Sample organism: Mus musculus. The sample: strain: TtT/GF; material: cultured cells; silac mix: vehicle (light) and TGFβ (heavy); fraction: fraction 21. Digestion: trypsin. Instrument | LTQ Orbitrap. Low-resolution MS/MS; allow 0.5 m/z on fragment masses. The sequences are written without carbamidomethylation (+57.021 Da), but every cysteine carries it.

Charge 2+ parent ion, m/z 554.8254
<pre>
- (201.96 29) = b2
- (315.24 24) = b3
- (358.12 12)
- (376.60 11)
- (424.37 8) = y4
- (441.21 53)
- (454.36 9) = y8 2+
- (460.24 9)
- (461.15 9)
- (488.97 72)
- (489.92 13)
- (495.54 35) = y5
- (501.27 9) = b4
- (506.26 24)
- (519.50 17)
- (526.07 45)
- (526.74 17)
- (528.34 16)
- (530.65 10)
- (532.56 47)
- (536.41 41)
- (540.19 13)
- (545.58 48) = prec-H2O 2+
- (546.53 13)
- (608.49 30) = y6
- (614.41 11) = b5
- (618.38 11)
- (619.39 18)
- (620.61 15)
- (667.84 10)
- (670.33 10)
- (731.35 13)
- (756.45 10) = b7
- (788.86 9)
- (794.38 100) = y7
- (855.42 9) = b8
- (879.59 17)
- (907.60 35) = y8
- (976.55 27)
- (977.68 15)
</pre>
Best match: SNIWLAAVTK[Label:13C(6)] (99%)
PTMs: a heavy SILAC label on K10
Theoretical neutral mass: 1107.6384 Da
Error: -1.9 ppm
Cleavages seen: 7 of 9
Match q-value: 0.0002
Taxon: Mus musculus
Residues whose order the peaks leave open: S1-N2, T9-K10